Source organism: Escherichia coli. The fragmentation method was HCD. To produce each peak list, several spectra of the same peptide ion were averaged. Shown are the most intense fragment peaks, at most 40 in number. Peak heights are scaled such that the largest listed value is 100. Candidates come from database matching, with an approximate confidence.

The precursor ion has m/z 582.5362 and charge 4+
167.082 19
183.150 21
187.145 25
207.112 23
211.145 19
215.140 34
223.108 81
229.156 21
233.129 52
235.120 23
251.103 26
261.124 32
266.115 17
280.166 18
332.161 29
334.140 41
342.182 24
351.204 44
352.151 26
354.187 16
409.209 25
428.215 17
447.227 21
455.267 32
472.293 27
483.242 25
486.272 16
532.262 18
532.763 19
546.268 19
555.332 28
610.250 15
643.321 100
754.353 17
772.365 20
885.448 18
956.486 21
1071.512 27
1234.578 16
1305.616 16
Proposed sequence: SYTLPSLPYAYDALEPHFDK
Estimated confidence: 0.99
PTMs: none
Elemental formula: C110H155N23O33
Bond coverage: 11 of 19
Protein: Superoxide dismutase [Mn] (sodA, P00448)
Protein positions: 2-21
Species: Escherichia coli
Fragment assignments:
internal-LP-CO	183.15
internal-TL-CO	187.15
internal-LP	211.15
internal-TL	215.14
a(2)	223.11
internal-PY-CO	233.13
internal-PH	235.12
b(2)	251.10
internal-PY	261.12
internal-PYA	332.16
b(3)-H2O	334.14
b(3)	352.15
y(3)	409.21
b(4)-H2O	447.23
y(4)	546.27
internal-PYAYD	610.25
y(5)	643.32
y(6)-H2O	754.35
y(6)	772.37
y(7)	885.45
y(8)	956.49
y(9)	1071.51
y(10)	1234.58
y(11)	1305.62